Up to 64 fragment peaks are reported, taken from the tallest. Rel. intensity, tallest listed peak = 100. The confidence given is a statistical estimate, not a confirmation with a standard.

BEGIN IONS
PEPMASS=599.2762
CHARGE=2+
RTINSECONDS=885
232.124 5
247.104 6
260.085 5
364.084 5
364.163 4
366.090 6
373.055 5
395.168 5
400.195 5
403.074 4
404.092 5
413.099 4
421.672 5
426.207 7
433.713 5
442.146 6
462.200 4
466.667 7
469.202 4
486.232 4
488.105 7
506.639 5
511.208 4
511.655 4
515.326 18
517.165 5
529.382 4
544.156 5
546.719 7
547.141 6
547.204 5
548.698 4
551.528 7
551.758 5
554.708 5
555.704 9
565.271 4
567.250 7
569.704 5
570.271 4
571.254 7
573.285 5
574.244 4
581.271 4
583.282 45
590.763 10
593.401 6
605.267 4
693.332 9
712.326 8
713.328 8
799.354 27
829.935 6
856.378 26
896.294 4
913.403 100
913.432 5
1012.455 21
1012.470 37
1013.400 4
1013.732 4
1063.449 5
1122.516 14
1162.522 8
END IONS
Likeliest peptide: GQVGGSEGTSYR
Confidence: very strong, 99%
Bond coverage: 6 of 11
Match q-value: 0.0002
Species: Caulobacter vibrioides
Observed mass: 1196.538 Da
Termini: one end was not made by the enzyme
Order not fixed by the main ion series: G1-Q2, G8-R12
Fragment assignments: y5+ (583.282) | y6+ (712.326) | y7+ (799.354) | y8+ (856.378) | y9+ (913.403) | y10+ (1012.470) | b6+ (486.232) | y5-H2O+ (565.271) | y11-H2O+ (1122.516) | b6-NH3+ (469.202) | p-NH3++ (590.763)

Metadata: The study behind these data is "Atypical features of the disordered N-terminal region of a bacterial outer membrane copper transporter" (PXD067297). Origin (species): Caulobacter vibrioides NA1000. The sample: strain: NA1000; medium: PYE. The protein sample was treated with trypsin for digestion. Note that the instrument was timsTOF Pro.